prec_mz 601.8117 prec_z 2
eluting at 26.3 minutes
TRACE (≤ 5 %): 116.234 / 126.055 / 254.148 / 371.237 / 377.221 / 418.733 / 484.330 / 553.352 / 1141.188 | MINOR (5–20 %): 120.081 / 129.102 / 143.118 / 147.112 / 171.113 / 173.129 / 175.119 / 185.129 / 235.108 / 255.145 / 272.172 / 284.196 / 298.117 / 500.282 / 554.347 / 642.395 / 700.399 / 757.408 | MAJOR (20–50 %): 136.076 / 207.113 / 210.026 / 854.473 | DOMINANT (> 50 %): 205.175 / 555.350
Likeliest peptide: AYNPDGTLVPR [99%]
Modified residues: none | Intensity explained: 33% | Bonds covered: 7 of 10 | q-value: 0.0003 | Source protein: 5-oxoprolinase subunit A (pxpA, Q8U1D7) | Organism: Pyrococcus furiosus | Precursor neutral mass: 1201.609 Da | Stretches of unproven order: A1-Y2, P4-D5, G6-T7
Fragment assignments:
175.119,y1
272.172,y2
371.237,y3
484.330,y4
642.395,y6
854.473,y8
235.108,b2
255.145,y2-NH3
418.733,y8-H2O^2
207.113,a2
136.076,Y immonium

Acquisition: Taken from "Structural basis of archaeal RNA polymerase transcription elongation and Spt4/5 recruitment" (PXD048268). Source organism: Pyrococcus furiosus. Structure-function study of archaeal RNA polymerase and Spt4/5 in Pyrococcus furiosus. Affinity purification-mass spectrometry compared His-tagged RNA polymerase (rpoD-tagged strain) pulldowns with a His-tag-only control strain to identify interacting proteins, four replicates each. Sample details: material: His-tag affinity eluate from cell lysate; genotype: His-tagged rpoD (RNA polymerase subunit D); treatment: pulldown bait: His-tagged RNA polymerase; time: 12 hours growth; medium: half-strength SME with yeast extract, peptone, pyruvate; setting: 95 °C, anaerobic. Peptides were generated by digestion with trypsin. MS used: Q Exactive HF.